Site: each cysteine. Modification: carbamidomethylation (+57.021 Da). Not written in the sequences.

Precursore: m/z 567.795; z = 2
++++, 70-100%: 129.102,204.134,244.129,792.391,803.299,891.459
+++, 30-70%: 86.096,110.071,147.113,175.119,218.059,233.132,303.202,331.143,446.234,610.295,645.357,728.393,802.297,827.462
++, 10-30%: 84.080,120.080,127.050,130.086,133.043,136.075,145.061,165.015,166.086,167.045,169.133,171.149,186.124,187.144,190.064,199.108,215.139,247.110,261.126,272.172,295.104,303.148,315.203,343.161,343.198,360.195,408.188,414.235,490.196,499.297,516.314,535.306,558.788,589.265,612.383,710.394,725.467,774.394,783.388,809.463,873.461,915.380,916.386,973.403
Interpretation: SGVVM(+15.99)ENVVGK (prob. 99%)
Formula: C47H83N13O17S
Calculated monoisotopic mass: 1133.5751 Da
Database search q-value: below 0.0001
Precursor neutral mass: 1133.575 Da
Labelled peaks: 147.113: y1 | 204.134: y2 | 303.202: y3 | 516.314: y5 | 645.357: y6 | 792.391: y7 | 891.459: y8 | 446.234: y8^2+ | 145.061: b2 | 244.129: b3 | 343.198: b4 | 129.102: y1-H2O | 130.086: y1-NH3 | 186.124: y2-H2O | 728.393: y7-CH4SO | 827.462: y8-CH4SO | 414.235: y8-CH4SO^2+ | 127.050: b2-H2O | 315.203: a4 | 558.788: precursor-H2O^2+ | 343.161: internal ENV | 490.196: internal VM(+15.99)EN | 84.080: imm(K-NH3)

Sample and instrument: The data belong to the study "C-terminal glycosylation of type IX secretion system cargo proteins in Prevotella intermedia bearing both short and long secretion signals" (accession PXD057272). The biological source of the sample is Prevotella intermedia ATCC 25611 = DSM 20706. The digest was prepared with trypsin. Instrument: Orbitrap Fusion Lumos.